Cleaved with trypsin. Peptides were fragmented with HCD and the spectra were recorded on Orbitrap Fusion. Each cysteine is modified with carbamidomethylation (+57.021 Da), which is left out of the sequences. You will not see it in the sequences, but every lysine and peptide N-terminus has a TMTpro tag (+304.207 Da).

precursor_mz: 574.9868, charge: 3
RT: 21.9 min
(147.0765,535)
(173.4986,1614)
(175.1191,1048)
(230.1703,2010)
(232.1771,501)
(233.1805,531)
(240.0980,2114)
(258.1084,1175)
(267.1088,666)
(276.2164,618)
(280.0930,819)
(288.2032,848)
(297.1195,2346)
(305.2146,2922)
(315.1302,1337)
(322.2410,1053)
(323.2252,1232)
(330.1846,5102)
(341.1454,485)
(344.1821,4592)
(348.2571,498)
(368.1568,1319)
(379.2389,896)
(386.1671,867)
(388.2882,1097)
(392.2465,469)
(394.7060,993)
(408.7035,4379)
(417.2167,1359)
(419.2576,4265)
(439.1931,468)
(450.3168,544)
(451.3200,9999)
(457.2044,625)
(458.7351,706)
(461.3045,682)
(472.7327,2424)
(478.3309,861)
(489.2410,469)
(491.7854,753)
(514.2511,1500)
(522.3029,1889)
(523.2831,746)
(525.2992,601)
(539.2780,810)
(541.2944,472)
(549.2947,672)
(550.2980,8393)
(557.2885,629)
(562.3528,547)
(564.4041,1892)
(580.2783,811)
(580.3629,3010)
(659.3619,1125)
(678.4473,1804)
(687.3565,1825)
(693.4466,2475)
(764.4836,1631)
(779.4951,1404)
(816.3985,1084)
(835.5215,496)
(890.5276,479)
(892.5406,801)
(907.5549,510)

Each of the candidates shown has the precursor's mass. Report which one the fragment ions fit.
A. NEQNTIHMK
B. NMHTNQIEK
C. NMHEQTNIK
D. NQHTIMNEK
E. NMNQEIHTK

The answer is NMHEQTNIK, option C.

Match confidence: 99%
Annotated peaks: y1 = 451.32; y2 = 564.40; y3 = 678.45; y4 = 779.50; y5 = 907.55; b1 = 419.26; b2 = 550.30; b3 = 687.36; b3²⁺ = 344.18; b4 = 816.40; b4²⁺ = 408.70; b5²⁺ = 472.73; b7²⁺ = 580.28; y5-NH3 = 890.53; b6-H2O²⁺ = 514.25; a2 = 522.30; a3 = 659.36; internal EQ-H2O = 240.10; internal EQ = 258.11; internal HE = 267.11; whole tag = 305.21